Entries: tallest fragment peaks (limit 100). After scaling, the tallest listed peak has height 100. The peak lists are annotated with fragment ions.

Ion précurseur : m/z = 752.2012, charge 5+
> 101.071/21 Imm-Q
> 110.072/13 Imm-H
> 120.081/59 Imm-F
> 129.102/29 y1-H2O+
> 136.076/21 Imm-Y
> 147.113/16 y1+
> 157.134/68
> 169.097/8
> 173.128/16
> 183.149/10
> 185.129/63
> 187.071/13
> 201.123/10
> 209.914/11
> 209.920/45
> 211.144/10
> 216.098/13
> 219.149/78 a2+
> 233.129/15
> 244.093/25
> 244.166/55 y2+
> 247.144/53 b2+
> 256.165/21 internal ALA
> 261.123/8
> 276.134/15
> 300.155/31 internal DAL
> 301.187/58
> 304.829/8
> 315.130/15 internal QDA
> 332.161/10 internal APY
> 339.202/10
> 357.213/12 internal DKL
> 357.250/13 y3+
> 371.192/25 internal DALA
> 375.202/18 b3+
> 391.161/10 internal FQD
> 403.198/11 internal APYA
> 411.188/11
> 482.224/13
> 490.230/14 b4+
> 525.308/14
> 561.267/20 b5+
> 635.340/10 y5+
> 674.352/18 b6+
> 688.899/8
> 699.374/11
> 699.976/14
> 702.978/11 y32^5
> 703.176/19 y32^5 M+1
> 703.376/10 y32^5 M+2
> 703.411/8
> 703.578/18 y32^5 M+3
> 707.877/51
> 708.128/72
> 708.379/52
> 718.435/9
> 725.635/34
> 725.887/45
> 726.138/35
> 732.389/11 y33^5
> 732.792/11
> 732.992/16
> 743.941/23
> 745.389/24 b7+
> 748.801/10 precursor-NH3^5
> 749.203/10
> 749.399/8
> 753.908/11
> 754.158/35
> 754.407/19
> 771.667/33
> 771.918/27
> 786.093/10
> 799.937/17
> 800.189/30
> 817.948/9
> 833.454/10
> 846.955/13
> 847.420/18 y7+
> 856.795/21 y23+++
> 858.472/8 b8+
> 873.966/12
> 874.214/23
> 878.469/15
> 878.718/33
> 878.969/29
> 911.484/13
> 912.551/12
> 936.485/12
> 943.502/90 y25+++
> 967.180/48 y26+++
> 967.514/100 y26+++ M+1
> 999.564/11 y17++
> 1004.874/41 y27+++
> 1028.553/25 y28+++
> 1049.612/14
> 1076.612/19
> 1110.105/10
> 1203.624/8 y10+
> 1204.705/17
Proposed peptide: VFQDALAIAPYAAAHGYPILLTEKDKLPDYDLPK (fairly high, 90%)
Error: -3.1 ppm; Share of listed intensity explained: 45%; Taxon: Bacillus subtilis; Neutral mass: 3755.970 Da; Order taken from the database: P10-Y11, A12-Y17, P18-K24, D25-L27, P28-D29, Y30-D31

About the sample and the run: Sample: Bacillus subtilis subsp. subtilis str. 168. In-cell DSSO crosslinking, lysis, insoluble debris fraction, tryptic digestion, SCX enrichment/fractionation then peptide SEC; LC-MS/MS on Q Exactive HF with Ultimate 3000 UHPLC. Conditions of this sample: strain: 168; material: cell debris (insoluble fraction); treatment: in-cell crosslinking with DSSO; fraction: SCX 09. Enzyme: trypsin. Analysis was carried out on Q Exactive HF.